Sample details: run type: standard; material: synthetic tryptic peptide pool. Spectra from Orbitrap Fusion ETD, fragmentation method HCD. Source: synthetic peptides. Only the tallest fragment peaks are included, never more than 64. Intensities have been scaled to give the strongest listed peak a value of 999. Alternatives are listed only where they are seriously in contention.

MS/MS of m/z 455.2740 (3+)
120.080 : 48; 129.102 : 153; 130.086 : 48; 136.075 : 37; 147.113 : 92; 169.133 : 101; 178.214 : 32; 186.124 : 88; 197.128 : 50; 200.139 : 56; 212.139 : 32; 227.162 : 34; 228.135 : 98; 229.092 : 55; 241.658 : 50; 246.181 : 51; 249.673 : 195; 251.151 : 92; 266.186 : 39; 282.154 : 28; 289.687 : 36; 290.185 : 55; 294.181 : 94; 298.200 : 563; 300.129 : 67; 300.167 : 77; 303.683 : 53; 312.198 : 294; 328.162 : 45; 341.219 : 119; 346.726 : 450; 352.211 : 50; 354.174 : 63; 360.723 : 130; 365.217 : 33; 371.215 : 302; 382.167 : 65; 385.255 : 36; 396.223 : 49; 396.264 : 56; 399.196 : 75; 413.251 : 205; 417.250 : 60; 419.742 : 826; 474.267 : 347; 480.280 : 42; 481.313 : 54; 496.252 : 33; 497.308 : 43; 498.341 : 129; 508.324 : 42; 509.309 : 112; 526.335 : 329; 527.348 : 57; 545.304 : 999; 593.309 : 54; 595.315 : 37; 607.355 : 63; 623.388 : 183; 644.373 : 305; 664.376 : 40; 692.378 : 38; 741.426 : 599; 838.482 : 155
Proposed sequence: GKNLIPPVAGGNVK (99%)
PTMs: none
Formula: C61H106N18O17
Calculated monoisotopic mass: 1362.7983 Da
Backbone bonds with an ion: 11 of 13
Residues the ladder does not order: G1-K2, G11-N12
What each peak is: 129.102 y1-H2O | 130.086 y1-NH3 | 147.113 y1 | 169.133 int(PV-CO) | 186.124 b2 | 197.128 int(PV) | 200.139 int(NL-CO) | 228.135 int(NL) | 229.092 int(GGN) | 246.181 y2 | 282.154 b3-H2O | 294.181 int(PPV) | 300.129 int(AGGN) | 300.167 b3 | 303.683 b6-NH3^2+ | 312.198 b6^2+ | 328.162 int(GGNV) | 341.219 int(NLI) | 352.211 b7-NH3^2+ | 360.723 b7^2+ | 365.217 int(PPVA) | 371.215 y8^2+ | 385.255 a4 | 396.223 b4-NH3 | 413.251 b4 | 417.250 y4 | 419.742 y9^2+ | 474.267 y5 | 496.252 int(PVAGGN) | 498.341 a5 | 508.324 b5-H2O | 509.309 b5-NH3 | 526.335 b5 | 527.348 b5 M+1 | 545.304 y6 | 623.388 b6 | 644.373 y7 | 741.426 y8 | 838.482 y9